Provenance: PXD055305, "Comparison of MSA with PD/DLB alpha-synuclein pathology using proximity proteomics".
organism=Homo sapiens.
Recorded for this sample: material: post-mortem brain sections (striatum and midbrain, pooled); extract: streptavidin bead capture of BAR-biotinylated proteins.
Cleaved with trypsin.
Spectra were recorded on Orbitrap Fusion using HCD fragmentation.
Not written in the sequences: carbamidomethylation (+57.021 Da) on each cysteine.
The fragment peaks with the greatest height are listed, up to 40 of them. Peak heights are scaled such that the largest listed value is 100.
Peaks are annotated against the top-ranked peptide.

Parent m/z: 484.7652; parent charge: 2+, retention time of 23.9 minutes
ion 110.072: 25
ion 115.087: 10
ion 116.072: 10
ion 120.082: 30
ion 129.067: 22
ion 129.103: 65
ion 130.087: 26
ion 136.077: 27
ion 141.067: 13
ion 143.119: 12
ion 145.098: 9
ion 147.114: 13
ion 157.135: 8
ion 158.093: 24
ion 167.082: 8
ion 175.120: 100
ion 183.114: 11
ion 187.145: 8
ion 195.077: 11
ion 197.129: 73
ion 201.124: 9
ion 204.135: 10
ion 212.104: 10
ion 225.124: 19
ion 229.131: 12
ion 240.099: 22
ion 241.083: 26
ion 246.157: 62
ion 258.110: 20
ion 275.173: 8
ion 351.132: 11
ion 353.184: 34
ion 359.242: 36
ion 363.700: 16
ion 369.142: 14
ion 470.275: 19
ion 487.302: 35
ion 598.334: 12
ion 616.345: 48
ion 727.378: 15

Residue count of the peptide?
The peptide is 8 residues long.

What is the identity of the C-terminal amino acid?
Arginine, symbol R.

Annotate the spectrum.
y_1-NH3 (158.093), y_1 (175.120), a_2 (212.104), b_2 (240.099), b_3 (353.184), y_3 (359.242), y_4-NH3 (470.275), y_4 (487.302), y_5-H2O (598.334), y_5 (616.345)

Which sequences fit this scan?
{"[-17.0265]-QQLEQALR": "confident"}

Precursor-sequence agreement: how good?
m/z (calc) = 484.7616; error = +7.4 ppm.